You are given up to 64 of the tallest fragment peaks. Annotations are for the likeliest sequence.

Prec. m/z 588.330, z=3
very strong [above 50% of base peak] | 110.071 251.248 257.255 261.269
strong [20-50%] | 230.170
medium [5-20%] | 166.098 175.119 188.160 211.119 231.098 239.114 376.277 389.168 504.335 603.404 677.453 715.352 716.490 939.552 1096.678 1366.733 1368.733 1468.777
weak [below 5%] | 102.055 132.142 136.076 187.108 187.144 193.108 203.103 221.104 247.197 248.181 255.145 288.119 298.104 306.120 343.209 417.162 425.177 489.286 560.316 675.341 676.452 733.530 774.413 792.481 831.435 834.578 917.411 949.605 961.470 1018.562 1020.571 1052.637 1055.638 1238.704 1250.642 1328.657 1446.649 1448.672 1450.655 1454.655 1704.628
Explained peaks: 376.277: y1 +K(+229.16) | 733.530: y2 +K(+229.16) | 834.578: y3 +T | 949.605: y4 +D | 1096.678: y5 +F | 239.114: b2 +HT | 425.177: b4 +EG | 221.104: b2-H2O | 211.119: a2 | 288.119: internal TEG | 417.162: internal TEGE | 102.055: imm E | 110.071: imm H | 230.170: intact tag
Peptide call: HTEGEIFDTK(+229.16)K(+229.16)
Est. probability: 95%
Molecular formula: C73[13C]8H129N17[15N]2O24 | Calculated mass: 1761.9667 Da | Matched intensity: 31% | Bond coverage: 7 of 10 | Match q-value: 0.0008

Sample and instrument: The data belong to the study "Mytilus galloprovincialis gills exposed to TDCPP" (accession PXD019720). Species sampled: Mytilus galloprovincialis. Recorded for this sample: run type: fraction series; material: gills; mixed conditions: control, solvent control (acetone) and TDCPP 10 µg/L at 7 and 28 days; extract: high pH reversed-phase peptide fraction; fraction: fraction 3. Cleaved with trypsin. Mass spectrometer: LTQ Orbitrap Elite.